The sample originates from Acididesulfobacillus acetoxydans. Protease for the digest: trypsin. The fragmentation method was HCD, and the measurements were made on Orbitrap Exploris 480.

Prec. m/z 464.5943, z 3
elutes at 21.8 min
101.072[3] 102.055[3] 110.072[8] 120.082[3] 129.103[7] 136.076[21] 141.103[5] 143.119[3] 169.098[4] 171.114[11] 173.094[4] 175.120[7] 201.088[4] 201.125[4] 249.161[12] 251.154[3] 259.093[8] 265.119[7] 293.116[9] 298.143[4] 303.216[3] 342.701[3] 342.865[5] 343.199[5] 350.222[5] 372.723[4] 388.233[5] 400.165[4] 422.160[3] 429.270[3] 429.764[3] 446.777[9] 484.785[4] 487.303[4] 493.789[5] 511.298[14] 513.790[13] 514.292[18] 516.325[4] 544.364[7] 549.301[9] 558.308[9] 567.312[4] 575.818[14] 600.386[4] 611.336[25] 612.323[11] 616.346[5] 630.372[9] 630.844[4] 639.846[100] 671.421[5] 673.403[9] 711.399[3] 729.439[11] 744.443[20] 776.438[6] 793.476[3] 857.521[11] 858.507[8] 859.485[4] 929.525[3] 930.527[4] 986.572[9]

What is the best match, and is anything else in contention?
IYEEIAEQLRK
Assignment confidence: 0.99

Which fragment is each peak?
303.216 [y2+]; 544.364 [y4+]; 673.403 [y5+]; 744.443 [y6+]; 372.723 [y6++]; 857.521 [y7+]; 429.270 [y7++]; 986.572 [y8+]; 493.789 [y8++]; 558.308 [y9++]; 639.846 [y10++]; 129.103 [y1-H2O+]; 484.785 [y8-H2O++]; 549.301 [y9-H2O++]; 630.844 [y10-H2O++]; 249.161 [a2+]; 173.094 [int. AE-CO]; 201.088 [int. AE]; 259.093 [int. EE]; 265.119 [int. YE-CO]; 293.116 [int. YE]; 422.160 [int. YEE]; 101.072 [imm Q]; 102.055 [imm E]; 136.076 [imm Y]
Probable second peptide in the scan: VIHFDVDPAEVNKNVR, charge 4, m/z 463.75; its peaks: 175.120 [y1+]; 350.222 [b3+]; 388.233 [y3+]; 612.323 [b5+]; 630.372 [y5+]; 729.439 [y6+]; 929.525 [y8+]